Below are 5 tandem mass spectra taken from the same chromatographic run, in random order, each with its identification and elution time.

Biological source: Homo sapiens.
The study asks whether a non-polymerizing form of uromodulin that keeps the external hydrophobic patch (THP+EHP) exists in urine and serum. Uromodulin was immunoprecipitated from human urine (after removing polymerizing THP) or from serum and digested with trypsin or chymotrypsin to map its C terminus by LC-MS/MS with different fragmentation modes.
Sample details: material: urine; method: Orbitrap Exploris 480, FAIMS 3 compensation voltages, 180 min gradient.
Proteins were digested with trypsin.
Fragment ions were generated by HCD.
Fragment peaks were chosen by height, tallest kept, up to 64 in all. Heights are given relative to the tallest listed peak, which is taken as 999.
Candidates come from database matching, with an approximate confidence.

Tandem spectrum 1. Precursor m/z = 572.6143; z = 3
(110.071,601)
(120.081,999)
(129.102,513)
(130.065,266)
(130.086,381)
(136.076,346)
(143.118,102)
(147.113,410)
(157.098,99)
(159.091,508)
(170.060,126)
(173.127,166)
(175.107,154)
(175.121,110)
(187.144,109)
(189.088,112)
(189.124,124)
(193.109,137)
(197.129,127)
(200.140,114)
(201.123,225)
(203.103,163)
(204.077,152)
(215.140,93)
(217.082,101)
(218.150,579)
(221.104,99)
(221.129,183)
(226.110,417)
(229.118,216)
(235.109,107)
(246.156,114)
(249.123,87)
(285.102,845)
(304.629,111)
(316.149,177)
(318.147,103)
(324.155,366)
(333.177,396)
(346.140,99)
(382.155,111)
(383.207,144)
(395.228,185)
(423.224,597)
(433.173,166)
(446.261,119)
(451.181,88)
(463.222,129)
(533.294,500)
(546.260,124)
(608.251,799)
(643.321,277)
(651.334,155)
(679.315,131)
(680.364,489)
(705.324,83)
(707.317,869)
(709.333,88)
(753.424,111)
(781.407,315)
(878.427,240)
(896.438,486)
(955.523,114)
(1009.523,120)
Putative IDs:
  HM[Oxidation]PPEVLDTFSIDAK	high
Fragment assignments:
  110.071 immonium H
  120.081 immonium F
  129.102 y1-H2O
  130.086 y1-NH3
  147.113 y1
  189.088 int(DT-CO)
  200.140 y2-H2O
  201.123 y2-NH3
  217.082 int(DT)
  218.150 y2
  221.104 b2-CH4SO
  221.129 int(TF-CO)
  229.118 int(EV)
  235.109 int(FS)
  249.123 int(TF)
  285.102 b2
  304.629 b5(2+)
  316.149 y3-NH3
  324.155 int(PPE)
  333.177 y3
  382.155 b3
  423.224 int(PPEV)
  446.261 y4
  451.181 int(DTFS)
  463.222 int(FSID)
  533.294 y5
  608.251 b5
  643.321 b6-CH4SO
  651.334 int(PPEVLD)
  680.364 y6
  707.317 b6
  781.407 y7
  878.427 y8-H2O
  896.438 y8
  1009.523 y9
Recorded at 70.4 min

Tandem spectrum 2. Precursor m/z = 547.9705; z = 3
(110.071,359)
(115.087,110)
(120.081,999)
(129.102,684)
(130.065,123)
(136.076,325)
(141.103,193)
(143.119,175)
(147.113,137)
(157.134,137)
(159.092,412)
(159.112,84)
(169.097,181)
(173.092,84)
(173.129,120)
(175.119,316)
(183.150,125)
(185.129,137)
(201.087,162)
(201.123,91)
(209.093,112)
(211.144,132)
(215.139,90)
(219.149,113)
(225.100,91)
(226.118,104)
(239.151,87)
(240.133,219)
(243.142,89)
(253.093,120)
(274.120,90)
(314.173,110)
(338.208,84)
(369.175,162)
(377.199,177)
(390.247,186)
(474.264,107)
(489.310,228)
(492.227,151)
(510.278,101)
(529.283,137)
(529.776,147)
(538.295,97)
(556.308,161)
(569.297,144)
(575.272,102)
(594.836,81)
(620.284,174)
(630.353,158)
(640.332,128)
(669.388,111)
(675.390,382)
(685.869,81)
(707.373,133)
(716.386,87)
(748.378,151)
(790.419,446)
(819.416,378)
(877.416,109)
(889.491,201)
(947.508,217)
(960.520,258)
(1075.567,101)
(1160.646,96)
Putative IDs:
  LPAAESLAVDWVSRK	high
Fragment assignments:
  129.102 y1-H2O
  147.113 y1
  159.092 immonium W
  183.150 a2
  211.144 b2
  240.133 int(PAA)
  369.175 int(PAAE)
  390.247 y3
  489.310 y4
  510.278 y14(3+)
  569.297 b6
  675.390 y5
  707.373 y13-H2O(2+)
  716.386 y13(2+)
  790.419 y6
  889.491 y7
  960.520 y8
  1160.646 y10
Recorded at 82.1 min

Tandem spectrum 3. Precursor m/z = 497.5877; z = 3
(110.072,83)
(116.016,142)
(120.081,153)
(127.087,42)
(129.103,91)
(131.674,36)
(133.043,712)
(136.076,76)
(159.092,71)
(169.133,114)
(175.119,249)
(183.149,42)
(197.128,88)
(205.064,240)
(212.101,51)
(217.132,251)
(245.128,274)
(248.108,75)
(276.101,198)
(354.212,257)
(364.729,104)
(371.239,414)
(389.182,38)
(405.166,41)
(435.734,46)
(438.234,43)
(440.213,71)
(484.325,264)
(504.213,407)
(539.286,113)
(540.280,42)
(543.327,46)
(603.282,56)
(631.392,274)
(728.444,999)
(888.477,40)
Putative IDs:
  M[Oxidation]GALDVC[Carbamidomethyl]PFIPVR	high
Fragment assignments:
  120.081 immonium F
  133.043 immonium C(cam)
  169.133 int(PV-CO)
  175.119 y1
  197.128 int(PV)
  205.064 b2
  212.101 b3-CH4SO
  217.132 int(PF-CO)
  245.128 int(PF)
  248.108 a3
  276.101 b3
  354.212 y3-NH3
  364.729 y6(2+)
  371.239 y3
  389.182 b4
  440.213 b5-CH4SO
  484.325 y4
  504.213 b5
  539.286 b6-CH4SO
  603.282 b6
  631.392 y5
  728.444 y6
  888.477 y7
Recorded at 96.8 min

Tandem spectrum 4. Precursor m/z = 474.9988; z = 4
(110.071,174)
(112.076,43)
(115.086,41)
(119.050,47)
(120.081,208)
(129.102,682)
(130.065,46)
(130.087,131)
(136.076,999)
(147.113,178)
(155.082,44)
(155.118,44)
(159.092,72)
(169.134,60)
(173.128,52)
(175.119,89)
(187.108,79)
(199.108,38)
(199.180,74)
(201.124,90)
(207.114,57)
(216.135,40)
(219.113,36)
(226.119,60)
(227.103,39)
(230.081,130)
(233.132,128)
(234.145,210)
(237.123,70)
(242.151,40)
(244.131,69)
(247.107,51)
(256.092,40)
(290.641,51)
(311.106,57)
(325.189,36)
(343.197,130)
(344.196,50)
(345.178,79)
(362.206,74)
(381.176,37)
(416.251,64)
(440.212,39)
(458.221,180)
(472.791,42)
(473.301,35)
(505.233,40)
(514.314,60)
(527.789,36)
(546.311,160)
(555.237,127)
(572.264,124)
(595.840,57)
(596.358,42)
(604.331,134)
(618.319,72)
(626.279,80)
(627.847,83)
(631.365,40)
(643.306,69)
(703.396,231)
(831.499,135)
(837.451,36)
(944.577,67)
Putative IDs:
  KDVDNAYM[Oxidation]IKVELQSK	high
Fragment assignments:
  129.102 y1-H2O
  130.087 y1-NH3
  136.076 immonium Y
  147.113 y1
  216.135 a2
  226.119 b2-H2O
  227.103 b2-NH3
  234.145 y2
  242.151 int(LQ)
  244.131 b2
  311.106 int(YM[Oxidation])
  325.189 b3-H2O
  343.197 b3
  344.196 y3-H2O
  345.178 y3-NH3
  362.206 y3
  416.251 y7(2+)
  440.212 b4-H2O
  458.221 b4
  472.791 y8(2+)
  514.314 y9-CH4SO(2+)
  546.311 y9(2+)
  555.237 b5-NH3
  572.264 b5
  595.840 y10-CH4SO(2+)
  604.331 y5
  626.279 b6-NH3
  627.847 y10(2+)
  643.306 b6
  703.396 y6
  831.499 y7
  944.577 y8
Recorded at 42.6 min

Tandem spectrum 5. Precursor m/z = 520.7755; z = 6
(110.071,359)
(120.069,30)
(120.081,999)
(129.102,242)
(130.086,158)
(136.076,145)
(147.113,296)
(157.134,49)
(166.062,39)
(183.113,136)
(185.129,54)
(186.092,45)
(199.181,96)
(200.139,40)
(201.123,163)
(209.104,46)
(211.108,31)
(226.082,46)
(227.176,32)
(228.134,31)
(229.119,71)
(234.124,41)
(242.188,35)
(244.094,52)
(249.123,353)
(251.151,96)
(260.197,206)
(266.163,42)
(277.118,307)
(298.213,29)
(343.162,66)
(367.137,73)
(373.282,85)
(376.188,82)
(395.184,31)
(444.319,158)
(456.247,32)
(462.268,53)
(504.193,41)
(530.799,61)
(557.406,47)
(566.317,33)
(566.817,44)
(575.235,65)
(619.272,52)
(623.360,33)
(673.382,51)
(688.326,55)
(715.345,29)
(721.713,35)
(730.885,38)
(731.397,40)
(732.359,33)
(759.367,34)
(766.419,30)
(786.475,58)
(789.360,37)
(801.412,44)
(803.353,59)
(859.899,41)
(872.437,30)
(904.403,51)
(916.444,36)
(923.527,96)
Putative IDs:
  FEVENLILHKDYSADTLAHHNDIALLK	high
Fragment assignments:
  110.071 immonium H
  120.081 immonium F
  129.102 y1-H2O
  130.086 y1-NH3
  136.076 immonium Y
  147.113 y1
  157.134 int(LA-CO)
  185.129 int(LA)
  199.181 int(LI-CO)
  200.139 int(NL-CO)
  201.123 int(EV-CO)
  209.104 int(AH)
  211.108 int(EV-H2O)
  226.082 int(EN-H2O)
  227.176 int(LI)
  228.134 int(NL)
  229.119 int(EV)
  242.188 y2-H2O
  244.094 int(EN)
  249.123 a2
  251.151 int(LH)
  260.197 y2
  266.163 int(HK)
  277.118 b2
  298.213 int(IAL)
  343.162 int(VEN)
  367.137 int(HND)
  373.282 y3
  376.188 b3
  444.319 y4
  456.247 int(VENL)
  462.268 y8(2+)
  504.193 int(HHND)
  530.799 y9(2+)
  557.406 y5
  566.317 y10(2+)
  566.817 y10(2+) isotope
  619.272 b5
  673.382 y12(2+)
  730.885 y13(2+)
  732.359 b6
  766.419 y14(2+)
  786.475 y7
  801.412 y15-NH3(2+)
  916.444 b24(3+)
  923.527 y8
Recorded at 92.4 min